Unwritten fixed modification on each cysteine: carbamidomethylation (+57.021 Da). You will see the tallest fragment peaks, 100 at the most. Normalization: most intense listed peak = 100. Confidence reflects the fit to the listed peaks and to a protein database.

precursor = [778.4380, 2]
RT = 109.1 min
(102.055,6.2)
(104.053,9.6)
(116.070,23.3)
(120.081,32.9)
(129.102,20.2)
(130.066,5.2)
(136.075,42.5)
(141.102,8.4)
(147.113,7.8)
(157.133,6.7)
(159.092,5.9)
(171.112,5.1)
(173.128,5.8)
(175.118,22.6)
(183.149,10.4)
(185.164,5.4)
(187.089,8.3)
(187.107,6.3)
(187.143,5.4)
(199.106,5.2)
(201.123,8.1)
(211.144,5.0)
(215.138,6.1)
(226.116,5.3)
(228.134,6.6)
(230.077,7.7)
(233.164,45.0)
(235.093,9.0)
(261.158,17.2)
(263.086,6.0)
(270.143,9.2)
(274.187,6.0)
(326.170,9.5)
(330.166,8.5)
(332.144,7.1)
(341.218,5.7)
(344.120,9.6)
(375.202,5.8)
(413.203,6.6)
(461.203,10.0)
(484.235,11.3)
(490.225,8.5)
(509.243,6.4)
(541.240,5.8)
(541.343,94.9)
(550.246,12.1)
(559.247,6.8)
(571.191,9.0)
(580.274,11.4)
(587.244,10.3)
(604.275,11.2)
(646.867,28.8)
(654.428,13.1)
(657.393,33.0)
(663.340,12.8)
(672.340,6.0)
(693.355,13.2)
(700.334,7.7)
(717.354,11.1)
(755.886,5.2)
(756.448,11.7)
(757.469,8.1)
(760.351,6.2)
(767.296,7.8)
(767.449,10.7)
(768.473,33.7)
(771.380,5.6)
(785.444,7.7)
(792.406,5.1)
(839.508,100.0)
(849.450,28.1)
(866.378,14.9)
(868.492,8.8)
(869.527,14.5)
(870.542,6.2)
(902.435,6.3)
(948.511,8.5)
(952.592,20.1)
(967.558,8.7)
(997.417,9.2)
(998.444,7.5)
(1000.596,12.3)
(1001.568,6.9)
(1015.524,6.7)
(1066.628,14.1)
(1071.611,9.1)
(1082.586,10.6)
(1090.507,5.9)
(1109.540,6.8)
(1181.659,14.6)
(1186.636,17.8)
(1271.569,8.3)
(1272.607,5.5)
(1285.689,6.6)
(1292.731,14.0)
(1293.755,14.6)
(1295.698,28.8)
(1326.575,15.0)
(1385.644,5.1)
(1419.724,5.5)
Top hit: FINDNIANIPGIVR
Estimated confidence: 0.90
Modified residues: none
Calculated mass: 1554.8518 Da
Intensity explained: 40%
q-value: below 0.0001
Observed mass: 1554.861 Da
Order taken from the database: F1-I2, P10-I12
Annotation:
ion	m/z
imm(F)	120.081
y1+	175.118
a2+	233.164
b2+	261.158
y2+	274.187
int NDN	344.120
b3+	375.202
b4+	490.225
y5+	541.343
b5-NH3+	587.244
b5+	604.275
y6+	654.428
b6-NH3+	700.334
b6+	717.354
y7+	768.473
y8+	839.508
b8+	902.435
y9+	952.592
b9+	1015.524
y10+	1066.628
y11+	1181.659
y12+	1295.698

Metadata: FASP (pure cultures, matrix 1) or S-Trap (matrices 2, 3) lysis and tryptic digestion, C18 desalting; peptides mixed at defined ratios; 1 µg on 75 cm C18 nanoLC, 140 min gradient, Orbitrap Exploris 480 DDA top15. Digestion: trypsin. Note that the data were acquired on Orbitrap Exploris 480 with HCD fragmentation.